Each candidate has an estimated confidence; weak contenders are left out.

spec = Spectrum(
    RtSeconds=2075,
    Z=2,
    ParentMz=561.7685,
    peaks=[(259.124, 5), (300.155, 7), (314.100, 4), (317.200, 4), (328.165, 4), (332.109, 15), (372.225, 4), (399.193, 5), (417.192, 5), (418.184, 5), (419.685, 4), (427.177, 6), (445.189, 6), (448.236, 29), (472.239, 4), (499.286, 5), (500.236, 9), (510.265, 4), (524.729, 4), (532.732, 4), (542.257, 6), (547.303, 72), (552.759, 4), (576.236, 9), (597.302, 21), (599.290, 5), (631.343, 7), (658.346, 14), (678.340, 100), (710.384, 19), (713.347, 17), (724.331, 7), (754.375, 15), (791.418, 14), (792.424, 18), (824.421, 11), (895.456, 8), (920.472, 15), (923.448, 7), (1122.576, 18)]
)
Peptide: SDELMVLC[Carbamidomethyl]R
Estimated probability: 0.99
Elemental formula: C45H79N13O16S2; Calculated monoisotopic mass: 1121.5209 Da; Error: +1.4 ppm; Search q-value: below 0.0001; Protein match: Conserved hypothetical membrane protein (CCNA_03059, A0A0H3CBA6); Residues: 155-163; Neutral mass: 1121.522 Da
Fragment assignments: {"678.340": "y5", "547.303": "y4", "448.236": "y3", "920.472": "y7", "332.109": "b3", "791.418": "y6", "576.236": "b5", "445.189": "b4", "427.177": "b4-H2O", "552.759": "parent-H2O²⁺", "314.100": "b3-H2O"}
Apparently also in the isolation window: DLANLSATYR [z=2] - b3 300.155, y4 510.265, y5 597.302, y6 710.384

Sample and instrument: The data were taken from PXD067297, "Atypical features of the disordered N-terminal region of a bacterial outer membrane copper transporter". This sample is of Caulobacter vibrioides NA1000 origin. Conditions of this sample: strain: NA1000; medium: PYE. The proteins were cleaved with trypsin. Instrument of acquisition: timsTOF Pro.